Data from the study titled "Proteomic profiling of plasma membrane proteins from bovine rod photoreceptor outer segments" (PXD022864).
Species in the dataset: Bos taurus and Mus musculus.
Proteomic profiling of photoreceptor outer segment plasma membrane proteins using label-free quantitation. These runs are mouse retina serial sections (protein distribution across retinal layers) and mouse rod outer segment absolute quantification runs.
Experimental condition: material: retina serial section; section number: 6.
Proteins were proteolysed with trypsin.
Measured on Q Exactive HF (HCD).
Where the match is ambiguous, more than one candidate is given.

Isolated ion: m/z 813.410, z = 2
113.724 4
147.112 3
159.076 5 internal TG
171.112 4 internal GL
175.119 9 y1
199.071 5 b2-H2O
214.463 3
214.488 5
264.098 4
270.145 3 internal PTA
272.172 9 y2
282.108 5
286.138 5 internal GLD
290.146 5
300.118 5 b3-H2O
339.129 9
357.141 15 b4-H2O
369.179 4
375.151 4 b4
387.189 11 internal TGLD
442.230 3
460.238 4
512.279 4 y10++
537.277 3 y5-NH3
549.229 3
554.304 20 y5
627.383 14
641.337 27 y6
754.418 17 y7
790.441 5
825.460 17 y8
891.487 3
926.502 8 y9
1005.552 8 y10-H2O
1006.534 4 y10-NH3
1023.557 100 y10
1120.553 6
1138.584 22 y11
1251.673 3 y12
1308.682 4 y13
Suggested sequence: ESTGLDPTALSPANPR (99%)
Modifications: none
Molecular formula: C68H112N20O26
Theoretical neutral mass: 1624.8057 Da
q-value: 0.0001
Precursor neutral mass: 1624.805 Da